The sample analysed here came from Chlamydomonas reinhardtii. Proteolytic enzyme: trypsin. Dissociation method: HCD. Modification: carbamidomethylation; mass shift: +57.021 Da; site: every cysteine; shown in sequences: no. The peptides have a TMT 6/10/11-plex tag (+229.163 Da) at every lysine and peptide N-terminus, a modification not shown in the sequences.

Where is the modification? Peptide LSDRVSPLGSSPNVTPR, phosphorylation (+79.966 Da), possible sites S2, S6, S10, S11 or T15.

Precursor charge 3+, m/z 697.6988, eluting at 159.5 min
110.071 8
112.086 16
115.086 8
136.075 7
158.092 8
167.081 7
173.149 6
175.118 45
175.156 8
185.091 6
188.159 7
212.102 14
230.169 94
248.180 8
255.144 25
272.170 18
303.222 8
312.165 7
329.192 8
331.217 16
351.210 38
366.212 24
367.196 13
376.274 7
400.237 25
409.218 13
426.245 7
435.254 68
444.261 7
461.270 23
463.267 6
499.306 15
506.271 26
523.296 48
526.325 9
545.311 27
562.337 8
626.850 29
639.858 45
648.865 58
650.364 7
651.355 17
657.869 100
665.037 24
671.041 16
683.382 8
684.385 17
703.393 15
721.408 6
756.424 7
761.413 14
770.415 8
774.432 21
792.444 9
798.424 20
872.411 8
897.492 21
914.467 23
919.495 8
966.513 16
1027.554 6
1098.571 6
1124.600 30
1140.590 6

LSDRVS[Phospho]PLGSSPNVTPR, with S6 as the site. Putting the modification on S6 matches b4²⁺ at 351.210 and b3 at 545.311; putting it on S2 does not. Placement on S6 fits y9 at 914.467, y10 at 1027.554 and y11 at 1124.600; placement on S10 does not. A modification at S6 accounts for y7 at 770.415, y9 at 914.467 and y11 at 1124.600, whereas one at S11 does not.

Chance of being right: 99%
Fragment assignments:
112.086: imm(R-NH3)
158.092: y1-NH3
175.118: y1
230.169: tag ion
255.144: y2-NH3
272.170: y2
351.210: b4²⁺
435.254: b6-H3PO4²⁺
545.311: b3
665.037: p-H3PO4³⁺
683.382: y6
684.385: b4-NH3
761.413: b13-H3PO4²⁺
770.415: y7
914.467: y9
1027.554: y10
1124.600: y11